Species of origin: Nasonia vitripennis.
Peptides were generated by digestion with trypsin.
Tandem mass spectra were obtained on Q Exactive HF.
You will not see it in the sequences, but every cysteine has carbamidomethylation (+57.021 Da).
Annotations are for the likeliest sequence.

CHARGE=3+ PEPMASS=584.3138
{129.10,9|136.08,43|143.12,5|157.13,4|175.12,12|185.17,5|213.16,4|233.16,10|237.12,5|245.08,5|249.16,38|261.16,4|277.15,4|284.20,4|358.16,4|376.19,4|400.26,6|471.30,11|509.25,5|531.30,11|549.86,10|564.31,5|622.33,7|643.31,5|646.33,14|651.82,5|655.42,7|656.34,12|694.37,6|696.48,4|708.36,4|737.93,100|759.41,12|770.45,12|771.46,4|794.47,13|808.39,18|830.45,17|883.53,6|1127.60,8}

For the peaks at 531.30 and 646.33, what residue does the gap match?
The separation is 115.03, consistent with aspartate (D) at residue mass 115.03.

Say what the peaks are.
175.12,y1 +R
531.30,y4 +WIG
646.33,y5 +D
759.41,y6 +I
830.45,y7 +A
509.25,b5
622.33,b6 +L
376.19,b7 2+ +E
808.39,b8 +G
284.20,internal-LGL

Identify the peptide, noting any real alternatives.
HNSLGLEGIAIDWIGR, probability 0.99

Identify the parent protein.
EGF-like domain-containing protein (A0A7M7PZD4), residues 3325 to 3340.